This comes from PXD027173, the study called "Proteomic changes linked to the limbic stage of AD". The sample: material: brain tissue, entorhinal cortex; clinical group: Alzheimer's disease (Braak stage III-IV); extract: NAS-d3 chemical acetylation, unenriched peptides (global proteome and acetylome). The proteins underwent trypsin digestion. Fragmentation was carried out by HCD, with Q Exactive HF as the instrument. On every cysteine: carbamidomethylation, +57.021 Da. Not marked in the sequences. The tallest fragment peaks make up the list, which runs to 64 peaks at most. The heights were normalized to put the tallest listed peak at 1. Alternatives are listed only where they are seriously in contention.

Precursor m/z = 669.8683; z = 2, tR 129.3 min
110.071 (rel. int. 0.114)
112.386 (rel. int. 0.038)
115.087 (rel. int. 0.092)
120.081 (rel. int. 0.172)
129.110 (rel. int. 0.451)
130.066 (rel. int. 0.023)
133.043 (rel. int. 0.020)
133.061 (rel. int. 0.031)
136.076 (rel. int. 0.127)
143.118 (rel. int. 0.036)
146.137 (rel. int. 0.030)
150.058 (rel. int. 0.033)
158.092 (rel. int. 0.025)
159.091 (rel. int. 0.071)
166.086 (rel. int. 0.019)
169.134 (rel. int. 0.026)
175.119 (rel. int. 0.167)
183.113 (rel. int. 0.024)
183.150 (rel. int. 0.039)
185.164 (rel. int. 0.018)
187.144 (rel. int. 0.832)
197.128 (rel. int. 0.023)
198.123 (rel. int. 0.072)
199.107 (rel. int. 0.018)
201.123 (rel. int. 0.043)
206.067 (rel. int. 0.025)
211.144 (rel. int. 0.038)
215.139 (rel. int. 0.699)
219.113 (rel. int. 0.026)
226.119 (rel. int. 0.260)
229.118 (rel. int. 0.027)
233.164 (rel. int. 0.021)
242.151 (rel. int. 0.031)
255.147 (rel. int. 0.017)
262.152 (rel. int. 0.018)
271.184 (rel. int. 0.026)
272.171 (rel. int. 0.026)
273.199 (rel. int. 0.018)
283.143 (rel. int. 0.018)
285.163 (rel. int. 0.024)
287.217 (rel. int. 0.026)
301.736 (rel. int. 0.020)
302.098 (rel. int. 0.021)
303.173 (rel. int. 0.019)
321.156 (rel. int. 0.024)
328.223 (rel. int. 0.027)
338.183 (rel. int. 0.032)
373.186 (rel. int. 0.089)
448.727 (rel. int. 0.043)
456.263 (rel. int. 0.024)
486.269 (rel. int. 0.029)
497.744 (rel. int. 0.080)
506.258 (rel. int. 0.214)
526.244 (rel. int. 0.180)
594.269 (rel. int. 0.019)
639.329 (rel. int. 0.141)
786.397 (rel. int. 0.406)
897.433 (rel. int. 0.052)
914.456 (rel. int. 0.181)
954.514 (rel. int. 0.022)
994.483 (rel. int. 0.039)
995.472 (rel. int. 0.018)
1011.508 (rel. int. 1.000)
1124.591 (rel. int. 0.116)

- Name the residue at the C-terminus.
  Arginine, i.e. R.

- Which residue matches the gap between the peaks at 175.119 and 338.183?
  Delta = 163.064; match: tyrosine (Y) (residue mass 163.063).

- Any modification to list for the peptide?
  The answer is no.

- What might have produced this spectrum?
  {"TLLPQFLGMYR": "99%"}

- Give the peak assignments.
  175.119 [y1 +R] | 338.183 [y2 +Y] | 526.244 [y4 +GM] | 639.329 [y5 +L] | 786.397 [y6 +F] | 914.456 [y7 +Q] | 1011.508 [y8 +P] | 506.258 [y8++] | 1124.591 [y9 +L] | 215.139 [b2 +TL] | 328.223 [b3 +L] | 158.092 [y1-NH3] | 321.156 [y2-NH3] | 897.433 [y7-NH3] | 994.483 [y8-NH3] | 497.744 [y8-NH3++] | 197.128 [b2-H2O] | 187.144 [a2] | 183.150 [int LP-CO] | 198.123 [int PQ-CO] | 211.144 [int LP] | 226.119 [int PQ] | 373.186 [int PQF] | 486.269 [int LPQF] | 120.081 [imm F] | 136.076 [imm Y]

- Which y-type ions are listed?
  y1, y2, y4, y5, y6, y7, y8 and y9.

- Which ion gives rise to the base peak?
  The peak at m/z 1011.508 is the ion y8, which here means the last 8 residues (PQFLGMYR), charge 1+.